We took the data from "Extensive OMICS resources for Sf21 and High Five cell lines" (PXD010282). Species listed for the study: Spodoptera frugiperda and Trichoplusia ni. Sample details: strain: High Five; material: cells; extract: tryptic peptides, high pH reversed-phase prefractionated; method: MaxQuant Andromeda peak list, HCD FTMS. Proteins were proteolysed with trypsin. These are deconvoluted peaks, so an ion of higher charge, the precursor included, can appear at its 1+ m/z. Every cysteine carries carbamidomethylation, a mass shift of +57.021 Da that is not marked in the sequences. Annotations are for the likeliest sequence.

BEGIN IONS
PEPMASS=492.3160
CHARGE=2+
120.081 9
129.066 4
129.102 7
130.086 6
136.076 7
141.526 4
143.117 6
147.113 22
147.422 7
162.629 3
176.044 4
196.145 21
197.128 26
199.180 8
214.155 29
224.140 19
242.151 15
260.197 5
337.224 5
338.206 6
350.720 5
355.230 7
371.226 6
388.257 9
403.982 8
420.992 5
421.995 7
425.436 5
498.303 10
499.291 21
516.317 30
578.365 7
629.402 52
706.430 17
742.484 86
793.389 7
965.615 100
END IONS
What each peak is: {"129.10": "y(1)-H2O", "130.09": "y(1)-NH3", "147.11": "y(1)", "214.16": "a(2)", "224.14": "b(2)-H2O", "242.15": "b(2)", "260.20": "y(2)", "337.22": "b(3)-H2O", "338.21": "b(3)-NH3", "355.23": "b(3)", "371.23": "y(3)-NH3", "388.26": "y(3)", "498.30": "y(4)-H2O", "499.29": "y(4)-NH3", "516.32": "y(4)", "578.37": "b(5)-H2O", "629.40": "y(5)", "706.43": "b(6)-H2O", "742.48": "y(6)"}
Best candidate: QLLLQQLK
Certainty: 0.99
Calculated mass: 982.6175 Da; Mass error: -0.1 ppm